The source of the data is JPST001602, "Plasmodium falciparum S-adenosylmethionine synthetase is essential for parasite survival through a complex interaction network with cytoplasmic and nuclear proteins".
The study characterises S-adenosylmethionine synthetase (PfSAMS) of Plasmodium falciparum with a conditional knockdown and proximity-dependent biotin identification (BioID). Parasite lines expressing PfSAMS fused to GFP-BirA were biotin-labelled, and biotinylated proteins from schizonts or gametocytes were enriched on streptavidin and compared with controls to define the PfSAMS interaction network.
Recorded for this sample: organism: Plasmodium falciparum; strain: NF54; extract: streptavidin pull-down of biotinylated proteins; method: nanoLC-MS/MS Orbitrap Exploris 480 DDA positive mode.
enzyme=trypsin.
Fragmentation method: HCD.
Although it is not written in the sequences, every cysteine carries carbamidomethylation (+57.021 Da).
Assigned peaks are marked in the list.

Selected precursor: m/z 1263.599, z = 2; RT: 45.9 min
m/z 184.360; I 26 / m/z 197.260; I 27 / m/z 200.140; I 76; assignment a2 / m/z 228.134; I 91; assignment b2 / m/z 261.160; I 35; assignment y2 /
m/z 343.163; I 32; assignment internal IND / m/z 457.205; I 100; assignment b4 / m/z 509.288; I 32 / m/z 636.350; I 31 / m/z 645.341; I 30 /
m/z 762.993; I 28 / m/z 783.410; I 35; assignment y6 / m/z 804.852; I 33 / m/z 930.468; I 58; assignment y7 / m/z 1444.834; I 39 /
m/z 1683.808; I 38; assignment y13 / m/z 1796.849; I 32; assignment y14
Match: NINDICINNNTYFFFDFINK [90%]
Modified residues: only the fixed ones
Monoisotopic mass: 2525.1685 Da
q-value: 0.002
Order taken from the database: N1-I2, N3-D4, I5-C6, N8-F13, F15-I18, N19-K20